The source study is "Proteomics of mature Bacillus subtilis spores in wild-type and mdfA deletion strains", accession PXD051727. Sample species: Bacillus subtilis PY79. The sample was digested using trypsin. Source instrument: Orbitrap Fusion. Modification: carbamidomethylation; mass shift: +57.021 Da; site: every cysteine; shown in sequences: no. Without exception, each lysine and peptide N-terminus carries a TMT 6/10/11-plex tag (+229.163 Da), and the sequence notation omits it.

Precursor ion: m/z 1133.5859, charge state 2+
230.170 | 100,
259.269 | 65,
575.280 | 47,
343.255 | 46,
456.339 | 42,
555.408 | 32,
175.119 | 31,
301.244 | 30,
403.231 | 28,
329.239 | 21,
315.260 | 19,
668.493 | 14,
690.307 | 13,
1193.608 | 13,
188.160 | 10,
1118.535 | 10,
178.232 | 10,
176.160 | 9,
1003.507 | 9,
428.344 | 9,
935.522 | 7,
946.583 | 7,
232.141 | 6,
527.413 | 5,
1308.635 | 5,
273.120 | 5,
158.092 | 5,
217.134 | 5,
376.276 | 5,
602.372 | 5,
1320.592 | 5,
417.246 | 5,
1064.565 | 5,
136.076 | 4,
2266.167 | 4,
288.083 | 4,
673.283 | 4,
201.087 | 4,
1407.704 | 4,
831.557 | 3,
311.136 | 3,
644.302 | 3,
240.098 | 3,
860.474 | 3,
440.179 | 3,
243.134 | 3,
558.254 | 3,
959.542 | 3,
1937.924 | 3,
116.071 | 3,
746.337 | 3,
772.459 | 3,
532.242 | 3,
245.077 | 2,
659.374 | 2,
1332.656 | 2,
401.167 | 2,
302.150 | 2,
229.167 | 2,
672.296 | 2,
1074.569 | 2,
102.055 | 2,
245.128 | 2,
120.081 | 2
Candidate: LIVLYDSN(deam)DISLDGDLDR 95%
Modifications: deamidation on N8; Molecular formula: C96[13C]4H161N22[15N]O36; Bond coverage: 12 of 17; Protein: Transketolase (tkt, P45694); Location: 179-196; Taxon: Bacillus subtilis; Order not shown by the fragments: S7-N8, I10-L12, G14-D15, L16-D17
Assigned peaks:
ion	m/z
y1	175.119
y3	403.231
y5	575.280
y6	690.307
y9	1003.507
y10	1118.535
y12	1320.592
b1	343.255
b2	456.339
b3	555.408
b4	668.493
b5	831.557
b6	946.583
y1-NH3	158.092
y2-NH3	273.120
y5-NH3	558.254
y6-H2O	672.296
y6-NH3	673.283
a1	315.260
a2	428.344
a3	527.413
precursor	2266.167
int(DGD)	288.083
int(LDGD)	401.167
Y immonium	136.076
tag ion	230.170